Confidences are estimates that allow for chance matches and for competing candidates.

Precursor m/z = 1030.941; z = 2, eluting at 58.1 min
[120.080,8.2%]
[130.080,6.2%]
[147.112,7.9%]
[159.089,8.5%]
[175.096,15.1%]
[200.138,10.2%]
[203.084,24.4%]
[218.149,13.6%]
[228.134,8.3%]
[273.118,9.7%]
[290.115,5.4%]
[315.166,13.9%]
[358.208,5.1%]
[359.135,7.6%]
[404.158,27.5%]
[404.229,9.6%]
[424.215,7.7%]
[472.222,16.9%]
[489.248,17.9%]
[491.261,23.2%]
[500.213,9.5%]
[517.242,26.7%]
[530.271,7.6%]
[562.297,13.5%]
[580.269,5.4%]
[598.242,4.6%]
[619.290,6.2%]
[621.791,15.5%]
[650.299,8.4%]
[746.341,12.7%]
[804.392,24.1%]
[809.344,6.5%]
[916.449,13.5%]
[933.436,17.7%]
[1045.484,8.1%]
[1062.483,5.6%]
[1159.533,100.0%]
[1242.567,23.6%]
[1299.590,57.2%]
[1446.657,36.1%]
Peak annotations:
147.11,y1 +K
218.15,y2 +A
404.23,y3 +W
491.26,y4 +S
562.30,y5 +A
804.39,y7 +NQ
933.44,y8 +E
1062.48,y9 +E
1159.53,y10 +P
580.27,y10(2+)
203.08,b2 +MA
290.12,b3 +S
404.16,b4 +N
517.24,b5 +I
200.14,y2-H2O
1242.57,y11-H3PO4
621.79,y11-H3PO4(2+)
1299.59,y12-H3PO4
650.30,y12-H3PO4(2+)
1446.66,y13-H3PO4
500.21,b5-NH3
489.25,a5
228.13,internal NI
273.12,internal ASN
315.17,internal SNI
598.24,internal PEENQ
120.08,imm(F)
159.09,imm(W)
Likeliest peptide: MASNIFGT[Phospho]PEENQASWAK 0.99
Mods: phosphorylation on T8
Monoisotopic mass: 2059.8711 Da
Cleavages seen: 13 of 17
Measured neutral mass: 2059.867 Da
Residues whose order the peaks leave open: M1-A2, F6-T8, N12-Q13

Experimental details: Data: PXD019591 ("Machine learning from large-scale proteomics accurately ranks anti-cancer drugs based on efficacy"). This one is from Homo sapiens. Sample conditions: material: cancer cell line. The peptides result from digestion with trypsin. Acquired on Q Exactive Plus.